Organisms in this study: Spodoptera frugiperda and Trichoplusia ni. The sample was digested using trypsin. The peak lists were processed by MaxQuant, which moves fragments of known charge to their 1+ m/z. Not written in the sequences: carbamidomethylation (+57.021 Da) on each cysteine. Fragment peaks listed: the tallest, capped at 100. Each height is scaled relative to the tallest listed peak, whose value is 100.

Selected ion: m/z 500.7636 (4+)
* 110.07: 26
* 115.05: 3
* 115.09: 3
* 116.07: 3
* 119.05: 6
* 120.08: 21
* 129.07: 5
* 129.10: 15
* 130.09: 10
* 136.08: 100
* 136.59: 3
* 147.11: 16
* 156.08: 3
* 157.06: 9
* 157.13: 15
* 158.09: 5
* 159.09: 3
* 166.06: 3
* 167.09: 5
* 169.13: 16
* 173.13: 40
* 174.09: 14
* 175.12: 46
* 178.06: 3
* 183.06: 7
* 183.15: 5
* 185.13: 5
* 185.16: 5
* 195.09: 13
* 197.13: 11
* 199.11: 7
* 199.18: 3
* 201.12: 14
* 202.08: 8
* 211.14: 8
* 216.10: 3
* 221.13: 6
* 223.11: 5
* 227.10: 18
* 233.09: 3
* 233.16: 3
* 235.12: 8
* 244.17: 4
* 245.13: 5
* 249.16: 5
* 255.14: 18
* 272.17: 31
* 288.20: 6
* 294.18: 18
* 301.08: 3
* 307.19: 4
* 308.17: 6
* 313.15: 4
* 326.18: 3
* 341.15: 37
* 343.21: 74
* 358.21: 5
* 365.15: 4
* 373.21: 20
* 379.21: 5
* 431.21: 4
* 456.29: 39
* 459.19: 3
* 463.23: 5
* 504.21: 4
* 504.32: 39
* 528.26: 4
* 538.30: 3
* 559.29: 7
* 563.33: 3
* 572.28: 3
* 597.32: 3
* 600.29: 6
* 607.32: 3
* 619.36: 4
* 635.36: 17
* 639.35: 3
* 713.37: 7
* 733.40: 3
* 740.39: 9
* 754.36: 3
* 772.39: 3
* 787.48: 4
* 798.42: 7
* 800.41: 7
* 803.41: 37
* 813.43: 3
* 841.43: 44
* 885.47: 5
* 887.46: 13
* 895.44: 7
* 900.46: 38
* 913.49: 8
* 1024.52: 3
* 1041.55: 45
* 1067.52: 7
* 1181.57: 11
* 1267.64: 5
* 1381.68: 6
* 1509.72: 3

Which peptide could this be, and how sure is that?
SLPHLDHLQPENYLAPR 0.99

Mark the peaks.
136.08 imm Y; 343.21 y3; 175.12 y1; 1041.55 b9; 173.13 a2; 456.29 y4; 900.46 y15++; 341.15 int. PEN; 272.17 y2; 110.07 imm H; 227.10 int. PE; 255.14 y2-NH3; 157.13 int. LA-CO; 201.12 b2; 235.12 int. PH; 913.49 b8; 211.14 int. LP; 800.41 b7; 713.37 int. PHLDHL; 199.11 int. PE-CO; 600.29 int. PHLDH; 1381.68 b12; 158.09 y1-NH3; 183.15 int. LP-CO; 185.13 int. LA; 463.23 int. PHLD; 1267.64 b11; 379.21 int. HLQ; 619.36 y5; 504.21 int. PENY; 733.40 y6; 326.18 y3-NH3; 136.59 y2++; 1024.52 b9-NH3

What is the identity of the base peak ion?
Peak at m/z 136.08, assigned imm Y: the immonium ion of tyrosine.

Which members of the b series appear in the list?
b2, b7, b8, b9, b11 and b12.

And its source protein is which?
Unc-112-related protein isoform X2 (LOC118275325, A0A9R0DQN7, Spodoptera frugiperda), residues 464 to 480 (shared; other genes: 1).

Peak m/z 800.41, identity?
The peak at m/z 800.41 is the ion b7, which here means the first 7 residues (SLPHLDH), charge 1+.